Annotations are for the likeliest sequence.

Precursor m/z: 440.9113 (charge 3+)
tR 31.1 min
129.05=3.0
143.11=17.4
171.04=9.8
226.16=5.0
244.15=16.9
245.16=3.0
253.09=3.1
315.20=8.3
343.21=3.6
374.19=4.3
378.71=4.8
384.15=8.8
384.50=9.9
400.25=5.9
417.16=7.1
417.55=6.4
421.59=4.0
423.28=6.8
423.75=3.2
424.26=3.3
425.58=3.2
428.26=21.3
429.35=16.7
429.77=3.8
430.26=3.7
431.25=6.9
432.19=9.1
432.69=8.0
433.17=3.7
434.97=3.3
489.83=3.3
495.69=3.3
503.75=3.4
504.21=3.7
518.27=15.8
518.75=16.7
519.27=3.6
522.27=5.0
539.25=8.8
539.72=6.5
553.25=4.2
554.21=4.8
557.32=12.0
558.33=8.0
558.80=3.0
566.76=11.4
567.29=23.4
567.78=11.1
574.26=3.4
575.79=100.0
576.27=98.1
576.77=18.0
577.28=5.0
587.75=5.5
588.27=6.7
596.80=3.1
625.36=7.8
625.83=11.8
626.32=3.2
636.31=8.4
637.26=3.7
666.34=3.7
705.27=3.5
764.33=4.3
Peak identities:
- y2, 244.15
- y3, 315.20
- y4, 428.26
- y5, 557.32
- y6 2+, 343.21
- y7 2+, 400.25
- y9 2+, 518.75
- y10 2+, 575.79
- y10 3+, 384.50
- y11 2+, 625.83
- b2, 171.04
- b4, 423.28
- b5, 522.27
- b6, 636.31
- b7, 764.33
- b9 2+, 503.75
- b11 2+, 587.75
- y1-H2O, 129.05
- y2-H2O, 226.16
- y10-H2O 2+, 566.76
- a2, 143.11
- b10 2+ or y5-H2O, 539.25
- b6 isotope, 637.26
Proposed peptide: AVDHVNKEIAPK 99%
Mods: none
Precursor mass error: -5.8 ppm
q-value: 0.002
Measured neutral mass: 1319.712 Da
Order taken from the database: none

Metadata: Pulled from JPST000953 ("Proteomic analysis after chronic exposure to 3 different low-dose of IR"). The protease here was trypsin. Fragment m/z values are accurate only to about 0.5.